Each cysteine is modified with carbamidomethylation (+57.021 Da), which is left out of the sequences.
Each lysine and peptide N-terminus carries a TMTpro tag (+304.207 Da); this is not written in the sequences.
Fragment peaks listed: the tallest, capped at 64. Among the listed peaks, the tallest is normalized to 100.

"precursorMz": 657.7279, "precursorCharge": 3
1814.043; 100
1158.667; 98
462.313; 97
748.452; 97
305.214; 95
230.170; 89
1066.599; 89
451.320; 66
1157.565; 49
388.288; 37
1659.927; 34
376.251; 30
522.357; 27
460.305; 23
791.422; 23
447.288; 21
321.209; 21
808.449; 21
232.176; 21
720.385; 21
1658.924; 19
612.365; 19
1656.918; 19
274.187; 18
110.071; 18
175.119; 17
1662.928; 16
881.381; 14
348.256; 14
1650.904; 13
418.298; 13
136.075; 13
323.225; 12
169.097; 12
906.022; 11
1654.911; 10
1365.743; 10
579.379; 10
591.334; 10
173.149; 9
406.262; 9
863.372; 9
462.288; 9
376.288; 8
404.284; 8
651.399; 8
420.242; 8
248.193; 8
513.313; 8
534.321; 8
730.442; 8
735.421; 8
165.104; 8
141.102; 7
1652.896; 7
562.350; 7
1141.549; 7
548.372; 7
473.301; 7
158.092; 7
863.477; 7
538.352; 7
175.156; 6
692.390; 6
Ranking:
1. AASGEAKPQ[Deamidated]AK - 99%
Modifications: deamidation on Q9; Chemical formula: C68[13C]21H150N16[15N]6O26; Precursor error: +0.0 ppm; Bonds covered: 9 of 10; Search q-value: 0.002; Observed mass: 1970.162 Da
Matched peaks: tag ion 305.214, a1 348.256, b1 376.251, b2 447.288, y1 451.320, y2 522.357, b3 534.321, b7²⁺ 612.365, y3 651.399, a5 692.390, b5 720.385, y4-H2O 730.442, y4 748.452, b6 791.422

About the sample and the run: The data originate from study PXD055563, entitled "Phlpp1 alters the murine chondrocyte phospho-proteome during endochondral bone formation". The sample material stems from Mus musculus. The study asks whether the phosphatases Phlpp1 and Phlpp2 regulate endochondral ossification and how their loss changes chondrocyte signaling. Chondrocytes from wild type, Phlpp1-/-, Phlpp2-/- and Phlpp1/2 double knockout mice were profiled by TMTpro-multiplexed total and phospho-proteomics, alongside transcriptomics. The sample: material: chondrocytes; extract: total protein (unenriched); fraction: 05. The protease here was trypsin. Measurements were performed with Orbitrap Fusion Lumos as the instrument.